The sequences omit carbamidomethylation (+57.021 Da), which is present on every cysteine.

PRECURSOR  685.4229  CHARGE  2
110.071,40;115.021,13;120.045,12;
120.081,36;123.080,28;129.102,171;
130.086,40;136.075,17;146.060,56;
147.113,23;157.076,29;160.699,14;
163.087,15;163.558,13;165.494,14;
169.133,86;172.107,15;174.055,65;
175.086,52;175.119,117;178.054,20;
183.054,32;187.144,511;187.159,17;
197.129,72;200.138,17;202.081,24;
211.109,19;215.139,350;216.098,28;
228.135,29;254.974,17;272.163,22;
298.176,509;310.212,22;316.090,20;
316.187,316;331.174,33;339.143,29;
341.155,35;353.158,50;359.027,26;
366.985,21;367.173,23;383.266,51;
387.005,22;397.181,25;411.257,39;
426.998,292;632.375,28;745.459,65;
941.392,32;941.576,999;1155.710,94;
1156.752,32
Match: TLTIPVIETVKR
Reliability: very high, 99%
Mods: none | Chemical formula: C62H112N16O18 | Theoretical neutral mass: 1368.8341 Da | Mass error: -2.0 ppm | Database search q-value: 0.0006 | Source protein: Band 7 protein (SEA0026, Q54705) | Organism: Synechococcus elongatus | Measured neutral mass: 1368.831 Da | Order taken from the database: T1-L2, P5-V6, E8-K11
Peak labels:
175.119	y1
187.144	a2
197.129	b2-H2O
215.139	b2
298.176	b3-H2O
310.212	int. IPV
316.187	b3
411.257	b4-H2O
632.375	y5
745.459	y6
941.576	y8
1155.710	y10

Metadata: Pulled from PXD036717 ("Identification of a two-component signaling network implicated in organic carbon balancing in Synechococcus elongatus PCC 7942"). Organism of origin: Synechococcus elongatus PCC 7942 = FACHB-805. Sample details: strain: PCC 7942; material: cells; genotype: sucrose export strain (CscB-SPS); extract: streptavidin-enriched biotinylated proteins; comparison: NblS-APEX2 bait versus parent strain without fusion. For digestion, trypsin was used. Tandem mass spectra were obtained on Q Exactive. Fragment m/z values are singly charged equivalents where a charge could be assigned, and as recorded otherwise.